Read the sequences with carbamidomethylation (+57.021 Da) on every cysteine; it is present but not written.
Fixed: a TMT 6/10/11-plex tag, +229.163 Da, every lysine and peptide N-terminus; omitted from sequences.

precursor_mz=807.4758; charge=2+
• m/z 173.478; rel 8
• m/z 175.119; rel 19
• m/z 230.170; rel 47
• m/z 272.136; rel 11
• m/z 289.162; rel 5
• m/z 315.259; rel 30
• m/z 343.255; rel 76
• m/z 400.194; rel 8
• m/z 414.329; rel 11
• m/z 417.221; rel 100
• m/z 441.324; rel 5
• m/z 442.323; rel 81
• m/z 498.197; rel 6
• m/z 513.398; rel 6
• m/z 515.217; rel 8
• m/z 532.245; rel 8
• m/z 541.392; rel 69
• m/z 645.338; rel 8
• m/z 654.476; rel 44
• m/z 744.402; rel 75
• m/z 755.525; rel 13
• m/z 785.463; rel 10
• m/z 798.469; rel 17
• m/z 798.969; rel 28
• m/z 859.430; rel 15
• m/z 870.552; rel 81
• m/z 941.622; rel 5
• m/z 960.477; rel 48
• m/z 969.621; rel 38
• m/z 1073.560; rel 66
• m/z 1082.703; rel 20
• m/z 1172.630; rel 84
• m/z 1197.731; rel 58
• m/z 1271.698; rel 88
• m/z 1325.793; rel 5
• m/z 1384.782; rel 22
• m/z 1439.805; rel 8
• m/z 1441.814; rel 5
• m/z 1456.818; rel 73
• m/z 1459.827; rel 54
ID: LVVITDVIDQNR, probability 99%
Chemical formula: C68[13C]4H125N18[15N]O22
Cleavages seen: 11 of 11
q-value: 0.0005
Protein: Large ribosomal subunit protein eL14 domain-containing protein (CHLRE_17g701200v5, A8IQE3)
Location: 24-35
Residues whose order the peaks leave open: none
Interpreted peaks:
175.119,y(1)
289.162,y(2)
417.221,y(3)
532.245,y(4)
645.338,y(5)
744.402,y(6)
859.430,y(7)
960.477,y(8)
1073.560,y(9)
1172.630,y(10)
1271.698,y(11)
343.255,b(1)
442.323,b(2)
541.392,b(3)
654.476,b(4)
755.525,b(5)
870.552,b(6)
969.621,b(7)
1082.703,b(8)
1197.731,b(9)
1325.793,b(10)
272.136,y(2)-17
400.194,y(3)-17
515.217,y(4)-17
315.259,a(1)
414.329,a(2)
513.398,a(3)
941.622,a(7)
798.469,precursor-18^2
798.969,precursor-17^2
230.170,tag ion

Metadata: Source organism: Chlamydomonas reinhardtii. Recorded for this sample: material: extracellular vesicles from culture medium. The peptides come from proteins digested with trypsin. The instrument was Orbitrap Fusion, and the fragmentation method was HCD.